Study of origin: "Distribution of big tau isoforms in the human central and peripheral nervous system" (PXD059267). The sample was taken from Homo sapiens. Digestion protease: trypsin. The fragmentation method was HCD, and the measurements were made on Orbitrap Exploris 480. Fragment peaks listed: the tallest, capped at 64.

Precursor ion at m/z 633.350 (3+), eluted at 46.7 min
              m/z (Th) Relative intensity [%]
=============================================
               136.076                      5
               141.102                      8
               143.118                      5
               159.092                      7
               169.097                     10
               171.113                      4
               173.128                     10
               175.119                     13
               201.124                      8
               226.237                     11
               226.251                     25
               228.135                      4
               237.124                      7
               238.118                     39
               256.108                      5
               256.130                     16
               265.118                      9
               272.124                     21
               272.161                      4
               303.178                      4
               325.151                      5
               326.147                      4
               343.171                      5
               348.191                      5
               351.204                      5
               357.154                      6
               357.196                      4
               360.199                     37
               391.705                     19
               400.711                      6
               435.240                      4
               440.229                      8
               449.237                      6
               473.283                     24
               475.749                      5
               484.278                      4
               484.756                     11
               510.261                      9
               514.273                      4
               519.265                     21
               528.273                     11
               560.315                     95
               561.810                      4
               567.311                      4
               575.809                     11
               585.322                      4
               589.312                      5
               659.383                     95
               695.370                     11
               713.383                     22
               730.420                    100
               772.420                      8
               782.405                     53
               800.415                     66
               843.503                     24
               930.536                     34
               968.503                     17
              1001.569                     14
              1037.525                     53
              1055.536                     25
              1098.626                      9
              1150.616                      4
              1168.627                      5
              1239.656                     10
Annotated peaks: 175.119 is y1+, 303.178 is y2+, 360.199 is y3+, 473.283 is y4+, 560.315 is y5+, 659.383 is y6+, 730.420 is y7+, 843.503 is y8+, 930.536 is y9+, 1001.569 is y10+, 1098.626 is y11+, 272.124 is b2+, 484.278 is b4+, 585.322 is b5+, 713.383 is b6+, 800.415 is b7+, 968.503 is b9+, 1055.536 is b10+, 1168.627 is b11+, 1239.656 is b12+, 343.171 is y3-NH3+, 357.196 is y7-NH3++, 567.311 is b5-H2O+, 695.370 is b6-H2O+, 782.405 is b7-H2O+, 1037.525 is b10-H2O+, 1150.616 is b11-H2O+, 772.420 is a7+, 141.102 is internal PA-CO, 143.118 is internal AV-CO, 169.097 is internal PA, 171.113 is internal AV, 173.128 is internal SL-CO, 201.124 is internal SL, 238.118 is internal SPA-H2O, 256.130 is internal SPA, 272.161 is internal ASL
Suggested sequence: [Carbamyl]-DIVLTQSPASLAVSLGQR
Confidence: 0.60
Competing matches: none
Precursor neutral mass: 1897.028 Da